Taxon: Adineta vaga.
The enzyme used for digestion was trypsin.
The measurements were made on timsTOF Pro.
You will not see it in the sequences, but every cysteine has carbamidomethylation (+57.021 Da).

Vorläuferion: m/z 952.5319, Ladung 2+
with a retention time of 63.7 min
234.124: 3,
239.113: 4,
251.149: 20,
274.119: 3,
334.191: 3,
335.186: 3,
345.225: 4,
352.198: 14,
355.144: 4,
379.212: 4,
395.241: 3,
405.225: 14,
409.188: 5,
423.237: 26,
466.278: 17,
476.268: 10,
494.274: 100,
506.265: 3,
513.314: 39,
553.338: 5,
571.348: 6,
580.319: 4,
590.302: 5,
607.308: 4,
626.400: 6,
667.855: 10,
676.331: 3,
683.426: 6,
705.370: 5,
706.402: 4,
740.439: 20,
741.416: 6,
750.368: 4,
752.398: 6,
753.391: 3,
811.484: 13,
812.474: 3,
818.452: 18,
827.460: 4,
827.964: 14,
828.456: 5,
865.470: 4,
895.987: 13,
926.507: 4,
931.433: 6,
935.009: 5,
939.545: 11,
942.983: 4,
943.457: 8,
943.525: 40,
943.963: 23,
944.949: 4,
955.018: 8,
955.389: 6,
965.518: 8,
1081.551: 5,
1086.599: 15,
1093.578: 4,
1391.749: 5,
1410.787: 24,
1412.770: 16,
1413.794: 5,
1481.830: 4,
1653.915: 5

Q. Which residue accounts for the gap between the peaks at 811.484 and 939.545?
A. Observed 128.061, residue mass 128.059, matched to glutamine (Q).

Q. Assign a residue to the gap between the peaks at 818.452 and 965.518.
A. Gap: 147.066 | Match: phenylalanine (F) | Residue mass: 147.068

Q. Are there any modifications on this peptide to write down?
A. No modification to report.

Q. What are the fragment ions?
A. 345.23 -> y3 +GLR; 513.31 -> y5 +PA; 626.40 -> y6 +L; 683.43 -> y7 +G; 740.44 -> y8 +G; 811.48 -> y9 +A; 939.55 -> y10 +Q; 1086.60 -> y11 +F; 1410.79 -> y14 +PNL; 1481.83 -> y15 +A; 741.42 -> y15++; 1653.92 -> y17 +TA; 827.46 -> y17++; 895.99 -> y18++ +H; 251.15 -> b2 +LH; 352.20 -> b3 +T; 423.24 -> b4 +A; 494.27 -> b5 +A; 705.37 -> b7 +PN; 818.45 -> b8 +L; 965.52 -> b9 +F; 1093.58 -> b10 +Q; 1391.75 -> b14; 865.47 -> b18++; 334.19 -> b3-H2O; 405.23 -> b4-H2O; 476.27 -> b5-H2O; 395.24 -> a4; 466.28 -> a5; 943.53 -> precursor-H2O++; 239.11 -> internal HT

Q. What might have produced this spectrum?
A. LHTAAPNLFQAGGLPAGLR
Chance of being right: 99%
Runners-up: none

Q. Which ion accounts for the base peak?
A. m/z 494.274 is due to b5, that is, the first 5 residues (LHTAA), charge 1+.

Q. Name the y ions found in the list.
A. y3, y5, y6, y7, y8, y9, y10, y11, y14, y15, y17 and y18.

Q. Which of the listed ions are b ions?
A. b2, b3, b4, b5, b7, b8, b9, b10, b14 and b18.